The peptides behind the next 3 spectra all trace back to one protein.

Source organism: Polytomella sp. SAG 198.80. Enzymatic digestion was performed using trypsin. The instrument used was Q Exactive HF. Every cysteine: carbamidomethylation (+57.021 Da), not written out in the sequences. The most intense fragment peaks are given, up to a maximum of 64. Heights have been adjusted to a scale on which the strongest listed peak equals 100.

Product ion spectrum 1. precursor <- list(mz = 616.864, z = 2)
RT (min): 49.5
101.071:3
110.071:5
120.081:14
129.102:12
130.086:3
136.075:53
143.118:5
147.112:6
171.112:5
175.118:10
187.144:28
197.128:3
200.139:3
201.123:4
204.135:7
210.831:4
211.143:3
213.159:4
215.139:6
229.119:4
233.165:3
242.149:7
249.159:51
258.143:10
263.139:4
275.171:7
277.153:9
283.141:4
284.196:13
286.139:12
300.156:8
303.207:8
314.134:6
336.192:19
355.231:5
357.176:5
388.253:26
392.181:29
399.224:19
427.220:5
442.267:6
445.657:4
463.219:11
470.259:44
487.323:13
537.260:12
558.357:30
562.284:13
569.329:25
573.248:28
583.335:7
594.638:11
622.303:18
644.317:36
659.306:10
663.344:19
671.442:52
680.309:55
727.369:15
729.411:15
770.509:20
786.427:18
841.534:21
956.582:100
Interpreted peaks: 101.071 is imm Q, 129.102 is y1-H2O, 130.086 is y1-NH3, 136.075 is imm Y, 143.118 is internal AV-CO, 147.112 is y1, 171.112 is internal AV, 201.123 is internal LD-CO, 213.159 is internal VL, 229.119 is internal LD, 242.149 is internal LQ, 249.159 is a2, 258.143 is y2-NH3, 275.171 is y2, 277.153 is b2, 284.196 is internal AVL, 286.139 is internal DAV, 300.156 is internal LDA, 355.231 is internal AVLA, 388.253 is y3, 392.181 is b3, 399.224 is internal LDAV, 463.219 is b4, 487.323 is y4, 558.357 is y5, 562.284 is b5, 671.442 is y6, 770.509 is y7, 956.582 is y9
Call: YLDAVLAVLQK 99%

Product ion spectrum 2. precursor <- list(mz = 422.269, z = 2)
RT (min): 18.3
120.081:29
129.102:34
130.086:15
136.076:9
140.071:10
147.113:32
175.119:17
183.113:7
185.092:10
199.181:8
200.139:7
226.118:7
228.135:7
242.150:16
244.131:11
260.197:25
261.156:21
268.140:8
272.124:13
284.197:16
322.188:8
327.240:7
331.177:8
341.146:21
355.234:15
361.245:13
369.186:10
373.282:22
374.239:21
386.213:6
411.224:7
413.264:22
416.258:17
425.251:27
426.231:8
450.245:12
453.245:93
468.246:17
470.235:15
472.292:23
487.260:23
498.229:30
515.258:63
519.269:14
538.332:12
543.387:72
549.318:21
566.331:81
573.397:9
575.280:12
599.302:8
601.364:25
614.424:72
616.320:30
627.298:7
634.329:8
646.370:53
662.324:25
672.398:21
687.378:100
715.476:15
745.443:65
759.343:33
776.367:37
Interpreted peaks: 129.102 is y1-H2O, 130.086 is y1-NH3, 147.113 is y1, 242.150 is internal AGL, 260.197 is y2, 284.197 is internal GLL, 341.146 is b4-NH3, 355.234 is internal AGLL, 373.282 is y3, 413.264 is parent-H2O²⁺, 453.245 is b5-H2O, 543.387 is y5, 566.331 is b6-H2O, 614.424 is y6, 715.476 is y7
Call: QTAGLLIK 99%

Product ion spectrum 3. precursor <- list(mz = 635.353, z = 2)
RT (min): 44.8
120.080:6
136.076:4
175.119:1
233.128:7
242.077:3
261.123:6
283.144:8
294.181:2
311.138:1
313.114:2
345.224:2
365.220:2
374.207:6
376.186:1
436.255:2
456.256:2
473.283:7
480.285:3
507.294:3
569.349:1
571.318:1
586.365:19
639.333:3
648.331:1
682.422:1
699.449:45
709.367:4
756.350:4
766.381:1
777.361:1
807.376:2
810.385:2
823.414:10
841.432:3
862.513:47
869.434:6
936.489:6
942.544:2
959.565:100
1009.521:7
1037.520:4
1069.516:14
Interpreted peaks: 120.080 is imm F, 136.076 is imm Y, 175.119 is y1, 233.128 is internal YP-CO, 261.123 is internal YP, 283.144 is a2, 311.138 is b2, 345.224 is y3, 374.207 is internal PYL, 456.256 is y4-NH3, 473.283 is y4, 480.285 is y8²⁺, 586.365 is y5, 682.422 is y6-NH3, 699.449 is y6, 862.513 is y7, 942.544 is y8-NH3, 959.565 is y8
Call: FYPYLIQGLR 99%

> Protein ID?
Importin N-terminal domain-containing protein (PPAR00522_LOCUS17982, A0A7S0VBW1, Polytomella parva).

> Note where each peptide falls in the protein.
QTAGLLIK (63-70), FYPYLIQGLR (655-664), YLDAVLAVLQK (736-746).

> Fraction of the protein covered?
Coverage: 29 of 899 residues, 3%.